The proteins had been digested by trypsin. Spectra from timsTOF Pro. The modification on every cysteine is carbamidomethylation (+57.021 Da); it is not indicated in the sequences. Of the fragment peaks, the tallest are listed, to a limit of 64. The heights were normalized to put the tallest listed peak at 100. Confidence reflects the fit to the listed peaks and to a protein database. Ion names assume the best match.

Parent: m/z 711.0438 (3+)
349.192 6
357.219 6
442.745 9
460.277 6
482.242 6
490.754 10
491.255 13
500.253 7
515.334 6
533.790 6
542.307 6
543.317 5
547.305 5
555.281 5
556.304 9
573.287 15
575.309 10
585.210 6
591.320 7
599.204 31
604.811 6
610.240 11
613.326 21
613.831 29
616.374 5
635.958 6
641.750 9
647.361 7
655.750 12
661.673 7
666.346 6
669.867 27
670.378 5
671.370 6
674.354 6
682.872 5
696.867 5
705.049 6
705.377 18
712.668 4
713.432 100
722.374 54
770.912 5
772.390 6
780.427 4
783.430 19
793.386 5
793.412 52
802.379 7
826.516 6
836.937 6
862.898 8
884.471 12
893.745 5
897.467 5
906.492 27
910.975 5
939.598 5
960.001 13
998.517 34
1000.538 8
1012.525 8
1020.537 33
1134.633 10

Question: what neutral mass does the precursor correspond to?
Mass (neutral) 2130.110 Da, computed as (m/z − 1.00728) × 3.

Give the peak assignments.
722.374: y6
793.412: y7
998.517: b9
1020.537: y9
613.831: b11(2+) 13C
906.492: y8
669.867: b12(2+)
613.326: b11(2+)
783.430: b7
705.377: b13(2+)
573.287: b5
491.255: b9-NH3(2+)
884.471: b8
575.309: y5
490.754: b9-H2O(2+)
556.304: b10(2+)
442.745: b8(2+)
1000.538: y18-H2O(2+)
666.346: y12-NH3(2+)
705.049: prec-H2O(3+)
604.811: b11-NH3(2+)
460.277: y4
696.867: b13-NH3(2+)
547.305: b10-H2O(2+)
770.912: y14-H2O(2+)
555.281: b5-H2O

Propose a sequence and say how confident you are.
LTKDDPLTNLNLAFDIAEK [secure]

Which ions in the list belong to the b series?
b5, b7, b8, b9, b10, b11, b12 and b13.

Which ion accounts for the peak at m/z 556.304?
The peak at m/z 556.304 belongs to b10(2+), i.e. the first 10 residues (LTKDDPLTNL), charge 2+.

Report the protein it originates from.
Uncharacterized protein (XAT740_LOCUS13639, A0A814HG20, Adineta ricciae), residues 223 to 241 (other genes whose proteins hold it: 11).

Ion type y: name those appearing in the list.
y4, y5, y6, y7, y8 and y9.